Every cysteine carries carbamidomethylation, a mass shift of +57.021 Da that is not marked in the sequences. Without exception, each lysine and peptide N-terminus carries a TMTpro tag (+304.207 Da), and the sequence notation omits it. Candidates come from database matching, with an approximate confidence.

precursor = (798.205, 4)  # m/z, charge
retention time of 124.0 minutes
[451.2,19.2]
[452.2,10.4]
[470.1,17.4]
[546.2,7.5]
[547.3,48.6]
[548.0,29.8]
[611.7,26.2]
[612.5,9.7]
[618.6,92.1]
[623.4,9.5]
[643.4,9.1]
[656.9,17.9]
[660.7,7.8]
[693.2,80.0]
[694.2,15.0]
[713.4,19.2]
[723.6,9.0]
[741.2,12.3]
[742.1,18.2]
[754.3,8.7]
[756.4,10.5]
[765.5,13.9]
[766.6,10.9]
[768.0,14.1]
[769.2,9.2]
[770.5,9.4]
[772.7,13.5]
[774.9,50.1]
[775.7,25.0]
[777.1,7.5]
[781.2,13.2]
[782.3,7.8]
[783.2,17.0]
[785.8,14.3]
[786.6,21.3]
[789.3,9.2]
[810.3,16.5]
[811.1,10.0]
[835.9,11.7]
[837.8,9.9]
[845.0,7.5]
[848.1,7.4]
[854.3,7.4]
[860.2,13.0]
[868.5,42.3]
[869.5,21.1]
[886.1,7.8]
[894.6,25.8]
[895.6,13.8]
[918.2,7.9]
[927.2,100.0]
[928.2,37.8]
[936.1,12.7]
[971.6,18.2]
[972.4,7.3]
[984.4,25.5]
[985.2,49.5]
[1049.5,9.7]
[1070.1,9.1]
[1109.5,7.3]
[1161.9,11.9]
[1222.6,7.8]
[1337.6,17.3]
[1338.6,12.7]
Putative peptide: FVETSPSGLDPNASVYQPLKK
Reliability: 99%
Other possibilities: n/a
Modifications: only the fixed ones
Share of listed intensity explained: 49%
Backbone bonds with an ion: 10 of 20
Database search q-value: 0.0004
Observed mass: 3188.791 Da
Order not shown by the fragments: F1-T4, P6-G8, P11-A13, Y16-Q17, P18-K20
Annotation: 451.2 is y(1) | 547.3 is y(4)++ | 618.6 is y(11)+++ | 656.9 is y(12)+++ | 693.2 is y(6)++ | 774.9 is b(12)++ or y(16)+++ | 781.2 is b(4) | 782.3 is b(4) isotope | 810.3 is b(13)++ | 845.0 is b(14)-H2O++ | 854.3 is b(14)++ | 868.5 is b(5) | 869.5 is b(5) isotope | 894.6 is b(15)-H2O++ | 918.2 is y(11)-H2O++ | 927.2 is y(11)++ | 1109.5 is b(8) | 1161.9 is y(16)++ | 1222.6 is b(9) | 1337.6 is b(10) | 1338.6 is b(10) isotope

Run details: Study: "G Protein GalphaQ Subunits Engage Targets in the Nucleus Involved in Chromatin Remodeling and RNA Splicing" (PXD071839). The sample material stems from Homo sapiens. Sample conditions: strain: HEK293A; material: cells; extract: streptavidin pulldown of biotinylated proteins; multiplexed conditions: Galphaq(Q209L)-TurboID, Galphaq(wild type)-TurboID, TurboID-CaaX control. The enzyme used for digestion was trypsin. Instrument used: Orbitrap Fusion. Fragmentation used: CID. Fragment masses are of low resolution, good to about 0.5 m/z.